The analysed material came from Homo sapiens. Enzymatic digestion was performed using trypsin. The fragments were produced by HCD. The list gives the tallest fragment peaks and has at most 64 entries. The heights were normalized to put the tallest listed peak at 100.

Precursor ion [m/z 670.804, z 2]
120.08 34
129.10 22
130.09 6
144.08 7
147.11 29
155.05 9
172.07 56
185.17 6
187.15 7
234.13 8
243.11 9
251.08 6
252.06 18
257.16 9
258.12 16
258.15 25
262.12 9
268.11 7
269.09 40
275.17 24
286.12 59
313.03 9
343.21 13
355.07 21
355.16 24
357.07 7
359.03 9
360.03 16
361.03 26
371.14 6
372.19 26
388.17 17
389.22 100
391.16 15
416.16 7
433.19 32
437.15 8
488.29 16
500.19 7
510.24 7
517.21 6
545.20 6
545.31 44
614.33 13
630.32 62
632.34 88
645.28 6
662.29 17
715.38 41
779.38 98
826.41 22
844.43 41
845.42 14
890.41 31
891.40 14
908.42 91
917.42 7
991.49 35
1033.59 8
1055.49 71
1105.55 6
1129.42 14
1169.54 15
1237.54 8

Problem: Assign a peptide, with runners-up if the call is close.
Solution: NGNFEM[+15.9949]SGVNQK (prob. 0.99)

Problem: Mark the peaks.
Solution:
389.22 → y3
779.38 → y7
908.42 → y8
632.34 → y6
1055.49 → y9
286.12 → b3
172.07 → b2
545.31 → y5
844.43 → y8-CH4SO
715.38 → y7-CH4SO
269.09 → b3-NH3
991.49 → y9-CH4SO
120.08 → imm. F
433.19 → b4
890.41 → y8-H2O
147.11 → y1
372.19 → y3-NH3
258.15 → y2-NH3
275.17 → y2
129.10 → y1-H2O
662.29 → p-NH3^2
488.29 → y4
258.12 → a3
391.16 → NFE internal
1169.54 → y10
614.33 → y6-H2O
257.16 → y2-H2O
155.05 → b2-NH3
243.11 → NQ internal
262.12 → NF internal
234.13 → NF-CO internal
144.08 → a2
268.11 → b3-H2O
416.16 → b4-NH3
130.09 → y1-NH3
545.20 → b5-NH3

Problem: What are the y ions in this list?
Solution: y1, y2, y3, y4, y5, y6, y7, y8, y9 and y10.